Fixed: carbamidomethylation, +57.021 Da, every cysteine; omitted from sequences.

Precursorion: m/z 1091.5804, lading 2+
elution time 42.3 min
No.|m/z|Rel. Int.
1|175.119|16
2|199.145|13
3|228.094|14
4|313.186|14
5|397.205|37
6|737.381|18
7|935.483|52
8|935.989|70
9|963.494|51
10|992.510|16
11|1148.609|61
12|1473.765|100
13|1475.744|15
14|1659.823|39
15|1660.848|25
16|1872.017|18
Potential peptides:
1. VVNPLGEPIDGKGPIQYTER (prob. 0.90)
Molecular formula: C97H156N26O31
Theoretical neutral mass: 2181.1430 Da
Mass error: +1.5 ppm
Explained intensity: 87%
Bond coverage: 7 of 19
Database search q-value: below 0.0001
Source protein: ATP synthase subunit alpha (atpA, B8H5I2)
Neutral mass: 2181.146 Da
Residues whose order the peaks leave open: P4-L5, G6-E7, P8-D10, G11-K12, G13-E19
Explained peaks: y1 = 175.119 | b2 = 199.145 | b3 = 313.186 | int(PLGE) = 397.205 | y13 2+ = 737.381 | y17 2+ = 935.483 | y17 2+ isotope = 935.989 | y8 = 963.494 | y18 2+ = 992.510 | y10 = 1148.609 | y13 = 1473.765 | y15 = 1659.823

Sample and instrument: In terms of species, the sample is from Caulobacter vibrioides. Recorded for this sample: strain: NA1000 derivative; material: cells; extract: anti-FLAG co-immunoprecipitation after formaldehyde crosslinking. enzyme=trypsin. MS instrument: Q Exactive Plus | fragmentation: HCD.